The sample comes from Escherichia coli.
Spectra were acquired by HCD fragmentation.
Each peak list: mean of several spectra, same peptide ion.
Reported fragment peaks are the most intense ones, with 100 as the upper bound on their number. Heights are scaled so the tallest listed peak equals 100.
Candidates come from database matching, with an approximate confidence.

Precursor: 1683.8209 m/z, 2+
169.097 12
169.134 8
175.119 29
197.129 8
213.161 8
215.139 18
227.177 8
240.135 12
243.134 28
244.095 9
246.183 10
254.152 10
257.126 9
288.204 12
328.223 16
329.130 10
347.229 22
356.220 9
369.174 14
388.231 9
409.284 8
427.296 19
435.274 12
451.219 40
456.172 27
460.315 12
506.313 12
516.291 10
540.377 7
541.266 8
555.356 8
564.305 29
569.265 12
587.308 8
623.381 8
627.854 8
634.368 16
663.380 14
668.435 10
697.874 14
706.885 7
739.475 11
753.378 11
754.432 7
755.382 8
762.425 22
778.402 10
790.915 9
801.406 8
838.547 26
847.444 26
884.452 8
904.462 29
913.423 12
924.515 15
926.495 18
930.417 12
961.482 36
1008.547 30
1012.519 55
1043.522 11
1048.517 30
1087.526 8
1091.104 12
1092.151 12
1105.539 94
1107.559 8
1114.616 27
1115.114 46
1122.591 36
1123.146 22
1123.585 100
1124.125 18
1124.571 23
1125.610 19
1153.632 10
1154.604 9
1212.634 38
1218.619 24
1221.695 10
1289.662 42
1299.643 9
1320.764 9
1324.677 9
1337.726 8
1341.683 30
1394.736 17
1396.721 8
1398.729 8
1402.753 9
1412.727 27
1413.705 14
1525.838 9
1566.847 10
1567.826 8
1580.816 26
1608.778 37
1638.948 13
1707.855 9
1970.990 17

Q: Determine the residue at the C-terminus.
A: R = arginine.

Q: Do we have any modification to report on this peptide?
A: Yes. To report: carbamidomethylation on C15.

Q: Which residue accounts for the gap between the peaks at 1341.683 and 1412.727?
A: The residue matching the gap of 71.044 is alanine (A), residue mass 71.037.

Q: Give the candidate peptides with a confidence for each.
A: {"LMNEVDDLLQQVLDC[+57.0215]PAAESLSYQQAFLR": "confident, 99%"}

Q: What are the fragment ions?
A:
y1: 175.12
internal PAA: 240.14
y2: 288.20
internal C[+57.0215]PA: 329.13
internal PAAE: 369.17
y3: 435.27
internal SLSY: 451.22
y4: 506.31
b5-H2O: 569.27
y5: 634.37
y6: 762.43
y14++: 790.92
b8-NH3: 913.42
b8: 930.42
y8: 1012.52
b9: 1043.52
y9: 1125.61
y10: 1212.63
b11: 1299.64
y11-NH3: 1324.68
y11: 1341.68
y12-H2O: 1394.74
b12: 1398.73
y12: 1412.73
y14: 1580.82
b14-H2O: 1608.78

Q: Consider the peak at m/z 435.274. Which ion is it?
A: You are looking at y3 at m/z 435.274, which corresponds to the last 3 residues (FLR), charge 1+.

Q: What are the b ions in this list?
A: b8, b9, b11 and b12.